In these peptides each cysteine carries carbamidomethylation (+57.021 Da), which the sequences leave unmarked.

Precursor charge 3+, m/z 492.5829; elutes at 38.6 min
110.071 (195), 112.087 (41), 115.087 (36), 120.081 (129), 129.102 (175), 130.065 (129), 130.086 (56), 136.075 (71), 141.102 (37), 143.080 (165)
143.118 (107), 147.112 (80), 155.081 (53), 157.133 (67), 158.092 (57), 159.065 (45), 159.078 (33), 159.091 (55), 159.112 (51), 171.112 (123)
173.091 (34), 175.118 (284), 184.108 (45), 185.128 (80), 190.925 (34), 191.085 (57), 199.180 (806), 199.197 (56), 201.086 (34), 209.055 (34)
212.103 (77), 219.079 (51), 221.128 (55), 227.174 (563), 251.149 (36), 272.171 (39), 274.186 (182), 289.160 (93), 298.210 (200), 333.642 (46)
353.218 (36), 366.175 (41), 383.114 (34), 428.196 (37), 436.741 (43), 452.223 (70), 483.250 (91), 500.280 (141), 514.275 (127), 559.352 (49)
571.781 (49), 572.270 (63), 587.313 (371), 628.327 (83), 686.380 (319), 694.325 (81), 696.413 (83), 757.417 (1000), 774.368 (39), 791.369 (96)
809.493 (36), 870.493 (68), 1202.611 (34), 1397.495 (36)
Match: KAGEWIPNQYGGR, 0.90
Modified residues: none; Elemental formula: C66H98N20O19; Explained intensity: 11%; Bond coverage: 5 of 12; Protein match: 1,4-alpha-glucan branching enzyme GlgB (glgB, A0A0K2GH17)
Fragment ions: y1 175.118, y7 791.369, y3 289.160, y6 694.325, immonium Y 136.075, y4 452.223, y1-NH3 158.092, immonium W 159.091, immonium R-NH3 112.087
Likely co-fragmented peptide: LLAVSPEVR, 2+, precursor 492.30. Ions: b2 227.174, y2 274.186, b3 298.210, y4 500.280, y5 587.313, y6 686.380, y7 757.417

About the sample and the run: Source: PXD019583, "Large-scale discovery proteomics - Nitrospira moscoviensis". Taxon: Nitrospira moscoviensis. Soluble proteins: bead/sonication lysis, TCA precipitation, urea, DTT/IAM, trypsin, high pH RP fractionation (8 fractions). Membranes: French press, ultracentrifugation, DDM solubilisation, LysC/trypsin/chymotrypsin digests, Oasis HLB. Nano-LC DDA on Q Exactive Plus, duplicate injections. Enzyme: trypsin.